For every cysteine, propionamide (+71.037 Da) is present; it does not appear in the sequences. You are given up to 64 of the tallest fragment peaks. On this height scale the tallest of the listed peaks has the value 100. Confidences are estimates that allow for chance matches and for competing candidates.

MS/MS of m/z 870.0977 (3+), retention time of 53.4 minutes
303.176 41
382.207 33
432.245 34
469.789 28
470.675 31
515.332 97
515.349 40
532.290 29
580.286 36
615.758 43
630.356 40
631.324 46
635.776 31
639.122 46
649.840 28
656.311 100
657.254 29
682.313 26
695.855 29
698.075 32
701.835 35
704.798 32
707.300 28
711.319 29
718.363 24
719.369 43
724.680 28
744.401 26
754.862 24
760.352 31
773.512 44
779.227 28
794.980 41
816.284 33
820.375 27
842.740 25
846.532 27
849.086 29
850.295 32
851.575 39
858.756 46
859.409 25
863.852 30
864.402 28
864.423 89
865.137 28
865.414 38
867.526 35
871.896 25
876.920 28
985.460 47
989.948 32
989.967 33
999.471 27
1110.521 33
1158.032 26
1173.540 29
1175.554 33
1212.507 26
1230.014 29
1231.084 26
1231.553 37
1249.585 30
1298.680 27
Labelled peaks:
y2 +QR 303.176
y4 +LV 515.332
y5 +D 630.356
y10 1173.540
b7 867.526
b10 +CQE 1298.680
b10++ 649.840
b11++ +H 718.363
b16++ 989.967
y12-H2O++ 711.319
b3-NH3 382.207
prec-NH3+++ 864.423
Call: LREIELLCQEHGQENDDLVQR
Certainty: very likely, 90%
Mass error: +0.1 ppm
Explained intensity: 22%
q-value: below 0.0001
Protein: Microtubule-associated protein RP/EB family member 2 (MAPRE2, Q15555)
Position in protein: 272-292
Precursor neutral mass: 2607.271 Da

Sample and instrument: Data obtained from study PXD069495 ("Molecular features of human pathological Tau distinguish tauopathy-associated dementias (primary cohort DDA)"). Organism of origin: Homo sapiens. Recorded for this sample: material: cerebral cortex; clinical group: chronic traumatic encephalopathy; extract: sarkosyl-insoluble fraction. Cleavage enzyme: trypsin. Note that the instrument was timsTOF Pro.